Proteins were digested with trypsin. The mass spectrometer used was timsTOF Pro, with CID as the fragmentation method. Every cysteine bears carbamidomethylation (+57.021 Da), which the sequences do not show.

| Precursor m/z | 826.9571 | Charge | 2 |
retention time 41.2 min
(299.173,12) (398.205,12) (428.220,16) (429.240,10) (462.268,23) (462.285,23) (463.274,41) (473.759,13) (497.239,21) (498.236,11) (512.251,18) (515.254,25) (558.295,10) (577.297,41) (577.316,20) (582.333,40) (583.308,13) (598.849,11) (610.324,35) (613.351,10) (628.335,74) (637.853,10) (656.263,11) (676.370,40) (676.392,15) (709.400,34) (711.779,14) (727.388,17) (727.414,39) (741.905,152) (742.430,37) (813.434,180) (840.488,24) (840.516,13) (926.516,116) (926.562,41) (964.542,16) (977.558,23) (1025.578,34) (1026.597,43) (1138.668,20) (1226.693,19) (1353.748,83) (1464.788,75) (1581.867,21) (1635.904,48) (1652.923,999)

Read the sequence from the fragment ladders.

Precursor m/z = 826.9571, charge = 2+, neutral mass = 1651.900 Da.

Start at 19.018 (water plus a proton) and follow the y series from the C-terminus:
y(n) 462.268: +443.250 = a gap of unknown composition
y(n) 577.297: +115.029 = D
y(n) 676.370: +99.073 = V
y(n) 813.434: +137.064 = H
y(n) 926.516: +113.082 = L/I
y(n) 1025.578: +99.062 = V
y(n) 1138.668: +113.090 = L/I
y(n) 1581.867: +443.199 = a gap of unknown composition
What is left from the last y ion to MH+: 71.04 = A

With a proton (1.007) as the starting point, the b ladder from the N-terminus reads:
b(n) 299.173: +298.166 = a gap of unknown composition
b(n) 428.220: +129.047 = E
b(n) 515.254: +87.034 = S
b(n) 628.335: +113.081 = L/I
b(n) 727.388: +99.053 = V
b(n) 840.488: +113.100 = L/I
b(n) 977.558: +137.070 = H

The complement of y 1581.867 lies 227.13 from b 299.173: a gap that may be A + R, or L/I + N, or Q + V (this step gives no order)

Combined: A[227.13 Da]ESLVLHVD[443.250 Da]. These steps give only the mass of each gap. Read L as L or I.

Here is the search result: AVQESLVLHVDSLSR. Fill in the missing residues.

227.13: VQ, 227.127 by calculation
443.250: SLSR, 443.249 by calculation
Whole peptide: calculated 1651.889 Da, measured 1651.900.

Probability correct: 99%
Interpreted peaks:
| m/z | ion |
|---|---|
| 299.17 | b3 |
| 398.21 | y7-H2O^2 |
| 428.22 | b4 |
| 429.24 | int. ESLV |
| 462.27 | y4 |
| 497.24 | b5-H2O |
| 515.25 | b5 |
| 577.30 | y5 |
| 610.32 | b6-H2O |
| 613.35 | y11^2 |
| 628.34 | b6 |
| 676.37 | y6 |
| 709.40 | b7-H2O |
| 727.39 | b7 |
| 741.91 | y13^2 |
| 813.43 | y7 |
| 840.49 | b8 |
| 926.52 | y8 |
| 977.56 | b9 |
| 1025.58 | y9 |
| 1138.67 | y10 |
| 1464.79 | y13-H2O |
| 1581.87 | y14 |